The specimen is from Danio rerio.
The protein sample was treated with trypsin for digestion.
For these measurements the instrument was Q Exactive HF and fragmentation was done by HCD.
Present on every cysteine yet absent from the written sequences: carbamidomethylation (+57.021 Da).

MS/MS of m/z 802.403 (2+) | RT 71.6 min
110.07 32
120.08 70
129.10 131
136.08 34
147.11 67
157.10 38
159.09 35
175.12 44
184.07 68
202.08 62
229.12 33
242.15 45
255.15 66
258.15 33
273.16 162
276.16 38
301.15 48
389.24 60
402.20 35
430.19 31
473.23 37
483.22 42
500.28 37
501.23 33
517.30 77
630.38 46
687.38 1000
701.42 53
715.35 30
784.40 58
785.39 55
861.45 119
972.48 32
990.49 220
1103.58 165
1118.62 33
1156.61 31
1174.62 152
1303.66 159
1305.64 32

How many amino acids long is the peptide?
Its length is 15 residues.

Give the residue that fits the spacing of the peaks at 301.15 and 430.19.
The distance between the peaks is 129.04, which fits the residue mass of glutamate (E), 129.04.

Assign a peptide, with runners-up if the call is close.
#1 GSGVEALECALQLEK (near certain)

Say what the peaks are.
y1 147.11, y2 276.16, y3 389.24, y4 517.30, y5 630.38, y6 701.42, y7 861.45, y8 990.49, y9 1103.58, y10 1174.62, y11 1303.66, b3 202.08, b4 301.15, b5 430.19, b6 501.23, y1-H2O 129.10, y2-H2O 258.15, y4-NH3 500.28, y8-H2O 972.48, y10-H2O 1156.61, b3-H2O 184.07, b6-H2O 483.22, a4 273.16, internal GV 157.10, internal VE 229.12, internal LQ 242.15

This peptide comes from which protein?
Ferritin (fth1a, Q9DDT0), residues 91 to 105.

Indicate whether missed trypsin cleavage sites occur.
Zero.